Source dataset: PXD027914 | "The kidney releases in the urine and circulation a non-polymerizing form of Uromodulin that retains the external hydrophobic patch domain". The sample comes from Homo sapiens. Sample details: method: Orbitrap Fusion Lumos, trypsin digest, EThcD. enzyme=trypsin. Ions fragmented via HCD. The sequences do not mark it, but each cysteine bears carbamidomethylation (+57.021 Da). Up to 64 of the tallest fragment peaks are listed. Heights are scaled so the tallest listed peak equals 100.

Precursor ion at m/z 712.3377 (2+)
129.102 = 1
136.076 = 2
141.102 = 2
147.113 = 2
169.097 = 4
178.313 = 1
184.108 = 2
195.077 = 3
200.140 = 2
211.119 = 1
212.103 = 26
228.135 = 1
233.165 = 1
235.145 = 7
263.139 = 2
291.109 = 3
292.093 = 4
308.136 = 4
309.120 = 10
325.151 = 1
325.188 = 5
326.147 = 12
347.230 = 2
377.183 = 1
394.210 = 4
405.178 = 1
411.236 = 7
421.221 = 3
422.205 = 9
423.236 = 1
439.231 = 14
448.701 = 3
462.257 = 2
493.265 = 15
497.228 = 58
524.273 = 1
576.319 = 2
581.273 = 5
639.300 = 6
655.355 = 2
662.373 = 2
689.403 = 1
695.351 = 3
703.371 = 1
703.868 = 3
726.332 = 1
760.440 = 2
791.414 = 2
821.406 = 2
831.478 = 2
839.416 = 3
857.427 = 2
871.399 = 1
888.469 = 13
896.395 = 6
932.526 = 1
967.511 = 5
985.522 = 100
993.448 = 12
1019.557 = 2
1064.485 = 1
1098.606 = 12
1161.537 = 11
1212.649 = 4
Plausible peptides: {"YVPAPPCTDFTR": 0.99}
PTMs: only the fixed ones; Chemical formula: C64H94N16O19S; Theoretical neutral mass: 1422.6602 Da; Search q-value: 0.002; Protein's organism: Homo sapiens; Precursor neutral mass: 1422.661 Da; Cleavage: one end was not made by the enzyme
Ions assigned:
| m/z | ion |
|---|---|
| 423.24 | y3 +FTR |
| 896.40 | y7 |
| 448.70 | y7 2+ |
| 993.45 | y8 +P |
| 497.23 | y8 2+ |
| 1064.49 | y9 +A |
| 1161.54 | y10 +P |
| 581.27 | y10 2+ |
| 263.14 | b2 +YV |
| 235.15 | a2 |
| 136.08 | Y immonium |